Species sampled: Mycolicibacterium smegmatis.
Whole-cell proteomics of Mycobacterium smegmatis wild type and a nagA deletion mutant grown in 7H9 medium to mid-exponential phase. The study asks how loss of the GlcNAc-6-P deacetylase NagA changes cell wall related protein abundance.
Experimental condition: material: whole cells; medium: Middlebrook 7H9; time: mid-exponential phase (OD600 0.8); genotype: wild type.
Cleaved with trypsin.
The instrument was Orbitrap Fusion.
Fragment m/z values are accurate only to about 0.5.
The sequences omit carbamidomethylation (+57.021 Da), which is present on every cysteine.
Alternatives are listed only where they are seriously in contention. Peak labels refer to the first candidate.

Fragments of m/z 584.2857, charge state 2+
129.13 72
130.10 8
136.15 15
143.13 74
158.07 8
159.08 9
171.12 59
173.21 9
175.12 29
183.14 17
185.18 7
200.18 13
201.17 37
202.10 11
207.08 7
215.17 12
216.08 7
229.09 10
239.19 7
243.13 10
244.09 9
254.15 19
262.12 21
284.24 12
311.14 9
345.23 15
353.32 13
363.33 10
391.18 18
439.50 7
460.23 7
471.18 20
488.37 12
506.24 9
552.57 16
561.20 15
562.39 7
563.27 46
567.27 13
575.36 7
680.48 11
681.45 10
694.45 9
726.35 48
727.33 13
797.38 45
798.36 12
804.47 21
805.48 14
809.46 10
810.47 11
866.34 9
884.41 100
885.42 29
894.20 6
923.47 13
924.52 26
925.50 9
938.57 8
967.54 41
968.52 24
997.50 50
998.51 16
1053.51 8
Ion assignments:
136.15 Imm-Y
143.13 a2
158.07 y1-NH3
171.12 b2
175.12 y1
262.12 y2
284.24 b3
353.32 b4-H2O
391.18 y3
506.24 y4
563.27 y5
575.36 precursor-H2O^2
726.35 y6
727.33 y6 M+1
797.38 y7
798.36 y7 M+1
866.34 y8-H2O
884.41 y8
885.42 y8 M+1
997.50 y9
998.51 y9 M+1
What it could be:
* AVLSAYGDESR (very high)
PTMs: none
Elemental formula: C49H78N14O19
Precursor mass error: +0.1 ppm
Backbone bonds with an ion: 9 of 10
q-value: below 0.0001
Precursor neutral mass: 1166.557 Da
Order not fixed by the main ion series: A1-V2